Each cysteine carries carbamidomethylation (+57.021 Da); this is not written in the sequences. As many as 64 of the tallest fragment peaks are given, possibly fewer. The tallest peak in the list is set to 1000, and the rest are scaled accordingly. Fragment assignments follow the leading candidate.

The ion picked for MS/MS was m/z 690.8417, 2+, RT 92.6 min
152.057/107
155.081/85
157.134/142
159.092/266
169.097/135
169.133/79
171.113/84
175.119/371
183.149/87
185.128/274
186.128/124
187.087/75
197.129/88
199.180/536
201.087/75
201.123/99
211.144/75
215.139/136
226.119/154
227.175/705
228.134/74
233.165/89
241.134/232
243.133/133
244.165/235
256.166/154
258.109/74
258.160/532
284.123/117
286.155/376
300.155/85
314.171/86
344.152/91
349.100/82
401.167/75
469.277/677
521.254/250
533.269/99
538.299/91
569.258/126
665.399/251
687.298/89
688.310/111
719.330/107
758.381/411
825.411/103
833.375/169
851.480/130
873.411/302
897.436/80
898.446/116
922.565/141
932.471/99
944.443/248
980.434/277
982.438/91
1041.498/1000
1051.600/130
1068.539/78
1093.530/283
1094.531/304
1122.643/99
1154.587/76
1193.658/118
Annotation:
W immonium: 159.092
y2: 244.165
b4: 401.167
y5: 469.277
y7: 665.399
y8: 851.480
Peptide: DDLGEWPVPGAPK
Confidence: 90%
Precursor error: -2.4 ppm; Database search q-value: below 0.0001; Species: Ruegeria pomeroyi; Measured neutral mass: 1379.669 Da; Residues the ladder does not order: D1-G4, P7-V8, P9-A11, P12-K13
Likely also present: LLIPADGYYVTR, 2+, precursor 690.88. Ions: y1 175.119, b2 227.175, y4 538.299, y6 758.381, y7 873.411, y8 944.443, y9 1041.498, y10 1154.587

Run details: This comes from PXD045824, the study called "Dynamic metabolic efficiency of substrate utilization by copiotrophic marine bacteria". The study's record names Alteromonas macleodii and Ruegeria pomeroyi DSS-3. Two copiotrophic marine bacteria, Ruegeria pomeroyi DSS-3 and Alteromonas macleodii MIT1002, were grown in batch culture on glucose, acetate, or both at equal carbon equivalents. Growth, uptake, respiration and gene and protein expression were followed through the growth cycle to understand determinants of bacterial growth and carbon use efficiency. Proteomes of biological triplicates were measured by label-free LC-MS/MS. The protease used was trypsin. Instrument of acquisition: Orbitrap Fusion.